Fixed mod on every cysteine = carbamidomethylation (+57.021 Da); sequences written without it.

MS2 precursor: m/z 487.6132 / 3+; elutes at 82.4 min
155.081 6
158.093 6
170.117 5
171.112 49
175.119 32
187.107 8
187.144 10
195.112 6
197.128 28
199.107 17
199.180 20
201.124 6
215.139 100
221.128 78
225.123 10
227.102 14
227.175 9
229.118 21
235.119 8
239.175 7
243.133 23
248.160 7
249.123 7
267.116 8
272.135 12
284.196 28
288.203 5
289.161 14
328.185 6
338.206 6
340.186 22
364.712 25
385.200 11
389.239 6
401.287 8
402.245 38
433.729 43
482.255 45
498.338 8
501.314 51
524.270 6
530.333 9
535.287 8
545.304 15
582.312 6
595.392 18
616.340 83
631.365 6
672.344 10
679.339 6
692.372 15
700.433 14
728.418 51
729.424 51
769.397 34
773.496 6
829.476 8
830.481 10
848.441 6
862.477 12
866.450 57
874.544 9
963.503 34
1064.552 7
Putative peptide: LGLITPPPHTWTK
Assignment confidence: 0.99
PTMs: none
Formula: C70H109N17O17
Monoisotopic mass: 1459.8187 Da
Error: -0.7 ppm
Matched intensity: 27%
Bonds covered: 9 of 12
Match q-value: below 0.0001
Protein match: Solute-binding protein SPO1773 (dctP, Q5LSJ5)
Location: 31-43
Stretches of unproven order: L1-G2, T10-W11, T12-K13
Peaks accounted for:
- 248.160: y2
- 535.287: y4
- 672.344: y5
- 769.397: y6
- 385.200: y6 2+
- 866.450: y7
- 433.729: y7 2+
- 963.503: y8
- 482.255: y8 2+
- 1064.552: y9
- 171.112: b2
- 284.196: b3
- 848.441: y7-H2O
- 524.270: y9-NH3 2+

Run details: Species in the dataset: Alteromonas macleodii and Ruegeria pomeroyi DSS-3. Conditions of this sample: strain: DSS-3; material: cells; medium: acetate. Protease: trypsin. Recorded on Orbitrap Fusion.